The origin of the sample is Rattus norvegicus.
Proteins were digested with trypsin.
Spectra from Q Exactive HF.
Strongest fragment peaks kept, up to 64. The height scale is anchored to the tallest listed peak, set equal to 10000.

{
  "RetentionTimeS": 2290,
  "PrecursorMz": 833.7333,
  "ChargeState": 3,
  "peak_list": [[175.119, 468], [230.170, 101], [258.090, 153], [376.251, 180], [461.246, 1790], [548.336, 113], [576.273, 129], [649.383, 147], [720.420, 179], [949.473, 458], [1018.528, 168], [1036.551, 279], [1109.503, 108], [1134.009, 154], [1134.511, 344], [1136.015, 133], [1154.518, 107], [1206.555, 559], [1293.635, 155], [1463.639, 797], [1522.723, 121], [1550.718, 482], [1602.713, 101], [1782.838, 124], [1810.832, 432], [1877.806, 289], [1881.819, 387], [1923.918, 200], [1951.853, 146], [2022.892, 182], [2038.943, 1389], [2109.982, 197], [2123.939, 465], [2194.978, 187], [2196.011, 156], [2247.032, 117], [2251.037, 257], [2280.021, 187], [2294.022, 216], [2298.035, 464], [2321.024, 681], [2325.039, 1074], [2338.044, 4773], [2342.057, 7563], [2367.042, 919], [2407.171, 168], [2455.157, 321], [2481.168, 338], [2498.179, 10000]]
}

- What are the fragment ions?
  175.119 y1
376.251 b1
461.246 y4
548.336 b3
576.273 y5
649.383 b4
720.420 b5
949.473 y8
1036.551 b7
1109.503 y9
1154.518 b18-NH3^2+
1206.555 y10
1293.635 b9
1463.639 y12
1522.723 a11
1550.718 b11
1602.713 y13-NH3
1782.838 a13
1810.832 b13
1923.918 b14
1951.853 y16
2022.892 y17
2038.943 b15
2109.982 b16
2123.939 y18

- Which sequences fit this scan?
  [+304.2071]-ATATAC[+57.0215]RPC[+57.0215]PC[+57.0215]PYIDASQR
Probability correct: 99%

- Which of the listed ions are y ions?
  y1, y4, y5, y8, y9, y10, y12, y16, y17 and y18.